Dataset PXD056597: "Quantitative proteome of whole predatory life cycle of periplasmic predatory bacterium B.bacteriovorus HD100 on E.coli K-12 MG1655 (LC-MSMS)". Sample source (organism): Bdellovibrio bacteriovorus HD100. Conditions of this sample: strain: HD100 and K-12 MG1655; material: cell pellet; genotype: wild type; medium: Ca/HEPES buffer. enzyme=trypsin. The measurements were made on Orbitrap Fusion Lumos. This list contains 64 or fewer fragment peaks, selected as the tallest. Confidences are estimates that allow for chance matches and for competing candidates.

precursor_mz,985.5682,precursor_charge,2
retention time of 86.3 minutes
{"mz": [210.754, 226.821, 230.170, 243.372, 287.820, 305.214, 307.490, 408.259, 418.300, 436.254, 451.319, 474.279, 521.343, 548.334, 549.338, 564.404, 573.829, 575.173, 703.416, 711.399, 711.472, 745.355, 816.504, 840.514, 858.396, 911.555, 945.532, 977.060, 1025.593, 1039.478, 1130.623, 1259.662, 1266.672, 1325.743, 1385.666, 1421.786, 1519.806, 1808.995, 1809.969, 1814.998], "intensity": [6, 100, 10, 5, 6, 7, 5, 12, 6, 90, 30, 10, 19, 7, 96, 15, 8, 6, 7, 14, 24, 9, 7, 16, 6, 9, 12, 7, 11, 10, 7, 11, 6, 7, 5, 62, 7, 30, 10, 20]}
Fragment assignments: 451.319 is y1+, 564.404 is y2+, 711.472 is y3+, 840.514 is y4+, 911.555 is y5+, 1025.593 is y6+, 1421.786 is y10+, 711.399 is y10++, 436.254 is b1+, 549.338 is b2+, 703.416 is b4+, 816.504 is b5+, 945.532 is b6+, 1130.623 is b8+, 1259.662 is b9+, 1519.806 is b11+, 408.259 is a1+, 521.343 is a2+, 977.060 is precursor-NH3++, 305.214 is tag ion
Top hit: (tmtpro)-MIPGLENAEFLK(tmtpro) (near certain, 99%)
Modifications: a TMTpro tag on the N-terminus and a TMTpro tag on K12; Monoisotopic mass: 1969.1204 Da; Precursor error: +0.8 ppm; Matched intensity: 63%; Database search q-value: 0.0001; Protein's organism: Bdellovibrio bacteriovorus; Observed mass: 1969.122 Da; Residues the ladder does not order: P3-G4